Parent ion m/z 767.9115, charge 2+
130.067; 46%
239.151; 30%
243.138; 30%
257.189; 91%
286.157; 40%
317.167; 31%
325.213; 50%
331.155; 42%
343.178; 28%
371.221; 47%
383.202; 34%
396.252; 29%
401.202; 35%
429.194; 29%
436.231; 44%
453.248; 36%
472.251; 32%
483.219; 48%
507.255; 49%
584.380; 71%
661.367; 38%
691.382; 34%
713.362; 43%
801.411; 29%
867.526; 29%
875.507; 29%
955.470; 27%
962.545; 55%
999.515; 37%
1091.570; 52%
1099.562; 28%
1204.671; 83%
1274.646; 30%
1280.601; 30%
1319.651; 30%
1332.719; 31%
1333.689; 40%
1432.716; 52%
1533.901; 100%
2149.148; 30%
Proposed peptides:
1. TTGALESAIAIATGKM - 99%
Elemental formula: C65H115N17O23S; Monoisotopic mass: 1533.8072 Da; Precursor error: +0.8 ppm; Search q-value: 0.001; From protein: Pro-cathepsin H (CTSH, P09668); Position in protein: 146-161; Neutral mass: 1533.808 Da
Ions assigned: 317.167 [y3-H2O]; 331.155 [b4]; 401.202 [int(ALES)]; 436.231 [y4]; 507.255 [y5]; 691.382 [y7]; 713.362 [b8-H2O]; 875.507 [y9]; 962.545 [y10]; 1091.570 [y11]; 1099.562 [b12]; 1204.671 [y12]; 1332.719 [y14]

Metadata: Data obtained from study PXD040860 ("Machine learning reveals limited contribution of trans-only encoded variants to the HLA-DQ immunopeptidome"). Organism of origin: Homo sapiens. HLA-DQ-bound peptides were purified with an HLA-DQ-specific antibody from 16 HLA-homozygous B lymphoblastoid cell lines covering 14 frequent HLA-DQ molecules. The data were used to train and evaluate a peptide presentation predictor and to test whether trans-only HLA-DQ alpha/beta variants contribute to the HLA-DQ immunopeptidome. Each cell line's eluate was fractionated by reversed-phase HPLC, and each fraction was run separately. Experimental condition: run type: fraction series; strain: IHW09052; material: HLA-homozygous B lymphoblastoid cells; medium: RPMI with 15% fetal bovine serum and sodium pyruvate; extract: HLA-DQ-bound peptides (SPVL3 antibody affinity eluate); fraction: RP-HPLC fraction 26. Protease digestion: not performed. The instrument was TripleTOF 5600.